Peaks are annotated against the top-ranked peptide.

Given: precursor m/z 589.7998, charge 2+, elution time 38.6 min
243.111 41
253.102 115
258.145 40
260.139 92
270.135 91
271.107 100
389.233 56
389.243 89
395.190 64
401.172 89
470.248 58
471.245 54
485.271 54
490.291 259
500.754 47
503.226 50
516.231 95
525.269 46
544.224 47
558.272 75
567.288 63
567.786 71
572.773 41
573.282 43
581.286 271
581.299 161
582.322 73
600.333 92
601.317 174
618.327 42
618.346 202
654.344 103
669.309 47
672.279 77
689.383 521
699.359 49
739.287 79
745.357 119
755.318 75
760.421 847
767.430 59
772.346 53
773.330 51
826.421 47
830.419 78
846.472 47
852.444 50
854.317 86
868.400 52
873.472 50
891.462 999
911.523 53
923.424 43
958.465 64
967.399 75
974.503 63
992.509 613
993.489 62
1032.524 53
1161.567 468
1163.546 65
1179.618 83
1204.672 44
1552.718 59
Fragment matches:
- y3 +LEK, 389.243
- y4 +T, 490.291
- y5 +Q, 618.346
- y6 +A, 689.383
- y7 +A, 760.421
- y8 +M, 891.462
- y9 +T, 992.509
- y2-H2O, 258.145
- y5-H2O, 600.333
- y5-NH3, 601.317
- y9-H2O, 974.503
- b6-NH3, 672.279
- b7-H2O, 772.346
- b7-NH3, 773.330
- a2, 260.139
- precursor-NH3++, 581.286
Best match: WTMAAQTLEK
Reliability: near certain, 99%
Modified residues: none
Formula: C52H83N13O16S
Theoretical neutral mass: 1177.5801 Da
Error: +4.2 ppm
Intensity explained: 55%
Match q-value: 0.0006
Measured neutral mass: 1177.585 Da

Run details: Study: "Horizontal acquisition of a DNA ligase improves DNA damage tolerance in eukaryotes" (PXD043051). The origin of the sample is Adineta vaga. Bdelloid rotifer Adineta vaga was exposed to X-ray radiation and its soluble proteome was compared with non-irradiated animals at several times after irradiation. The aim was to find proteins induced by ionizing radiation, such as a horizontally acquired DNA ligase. Conditions of this sample: material: whole animal soluble protein extract. The enzyme used for digestion was trypsin. The instrument used was timsTOF Pro.